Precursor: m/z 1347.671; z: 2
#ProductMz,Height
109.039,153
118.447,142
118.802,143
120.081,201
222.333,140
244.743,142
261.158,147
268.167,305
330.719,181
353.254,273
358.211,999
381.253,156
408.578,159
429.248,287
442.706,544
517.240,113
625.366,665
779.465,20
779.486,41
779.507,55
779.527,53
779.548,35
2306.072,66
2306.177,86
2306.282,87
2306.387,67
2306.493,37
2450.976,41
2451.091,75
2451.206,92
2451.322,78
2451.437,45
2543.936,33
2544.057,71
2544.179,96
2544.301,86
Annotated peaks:
| m/z | ion |
|---|---|
| 261.158 | y2 |
| 358.211 | y3 |
| 429.248 | y4 |
| 625.366 | y6 |
| 517.240 | b5 |
| 268.167 | internal-PLG |
| 381.253 | internal-PLGL |
| 120.081 | imm. F |
Candidates:
#1 GTFNPLGLIGPDADMYMYIPVAPNK 60%
#2 something unlisted 40%
Neutral mass: 2693.327 Da

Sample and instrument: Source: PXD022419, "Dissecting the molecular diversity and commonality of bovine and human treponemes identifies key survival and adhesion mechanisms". Conditions of this sample: material: cell pellet. Peptides were produced with trypsin as the protease. The experiment used Q Exactive as its mass spectrometer.